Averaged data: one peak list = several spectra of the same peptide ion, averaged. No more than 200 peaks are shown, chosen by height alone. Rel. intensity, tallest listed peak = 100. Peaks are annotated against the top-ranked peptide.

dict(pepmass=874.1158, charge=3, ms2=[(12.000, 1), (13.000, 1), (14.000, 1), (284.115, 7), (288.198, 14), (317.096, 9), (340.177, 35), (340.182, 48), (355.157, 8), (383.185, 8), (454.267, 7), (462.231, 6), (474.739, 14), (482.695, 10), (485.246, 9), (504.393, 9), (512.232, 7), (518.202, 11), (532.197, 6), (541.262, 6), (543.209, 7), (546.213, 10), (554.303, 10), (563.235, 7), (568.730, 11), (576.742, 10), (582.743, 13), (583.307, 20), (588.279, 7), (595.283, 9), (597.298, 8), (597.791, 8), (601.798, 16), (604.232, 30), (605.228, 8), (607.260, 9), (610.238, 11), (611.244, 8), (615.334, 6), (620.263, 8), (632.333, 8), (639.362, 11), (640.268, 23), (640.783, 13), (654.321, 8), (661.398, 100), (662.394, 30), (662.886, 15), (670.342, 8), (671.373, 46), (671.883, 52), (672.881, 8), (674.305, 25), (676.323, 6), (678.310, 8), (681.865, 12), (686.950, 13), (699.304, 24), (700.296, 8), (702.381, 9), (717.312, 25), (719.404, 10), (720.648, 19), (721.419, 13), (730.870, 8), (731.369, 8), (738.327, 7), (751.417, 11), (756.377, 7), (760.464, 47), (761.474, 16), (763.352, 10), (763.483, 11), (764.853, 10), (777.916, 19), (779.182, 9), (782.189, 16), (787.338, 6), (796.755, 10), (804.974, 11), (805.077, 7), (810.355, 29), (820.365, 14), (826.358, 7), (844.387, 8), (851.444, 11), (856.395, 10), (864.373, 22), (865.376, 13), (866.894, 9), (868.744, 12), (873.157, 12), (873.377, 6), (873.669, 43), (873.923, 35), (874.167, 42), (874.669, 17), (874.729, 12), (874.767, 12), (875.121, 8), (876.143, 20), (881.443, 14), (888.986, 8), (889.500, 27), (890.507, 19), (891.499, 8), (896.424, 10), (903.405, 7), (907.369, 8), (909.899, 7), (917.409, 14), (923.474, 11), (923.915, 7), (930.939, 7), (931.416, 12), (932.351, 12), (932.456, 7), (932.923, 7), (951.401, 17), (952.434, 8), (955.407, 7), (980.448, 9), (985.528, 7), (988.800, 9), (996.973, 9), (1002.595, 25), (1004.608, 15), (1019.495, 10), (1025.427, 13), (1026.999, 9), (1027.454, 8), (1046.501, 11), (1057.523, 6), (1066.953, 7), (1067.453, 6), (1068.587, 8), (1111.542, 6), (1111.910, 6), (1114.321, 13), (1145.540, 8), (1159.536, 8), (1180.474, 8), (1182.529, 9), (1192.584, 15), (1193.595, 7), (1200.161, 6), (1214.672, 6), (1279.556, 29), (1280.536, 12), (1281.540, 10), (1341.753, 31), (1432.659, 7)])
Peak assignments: 288.198 y2 +LR; 661.398 y5 +PYI; 760.464 y6 +V; 889.500 y7 +E; 1002.595 y8 +L; 1341.753 y11 +PLE; 671.373 y11^2; 777.916 y13^2 +NV; 604.232 b6; 717.312 b7 +L; 864.373 b8 +F; 951.401 b9 +S; 1180.474 b11 +DN; 1279.556 b12 +V; 985.528 y8-NH3; 662.886 y11-NH3^2; 699.304 b7-H2O; 700.296 b7-NH3; 340.182 PLE internal; 485.246 LELE internal; 605.228 b6 iso1; 662.394 y5 iso1; 671.883 y11^2 iso1; 761.474 y6 iso1; 865.376 b8 iso1; 890.507 y7 iso1; 891.499 y7 iso2
Candidate sequences:
#1 MAQDASLFSDNVPLELEVPYILR	0.99
PTMs: none; Calculated monoisotopic mass: 2619.3254 Da; Backbone bonds with an ion: 12 of 22; Residues the ladder does not order: M1-S6, P13-E15, P19-I21, L22-R23

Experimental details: Sample organism: Zea mays. Fragmentation used: CID.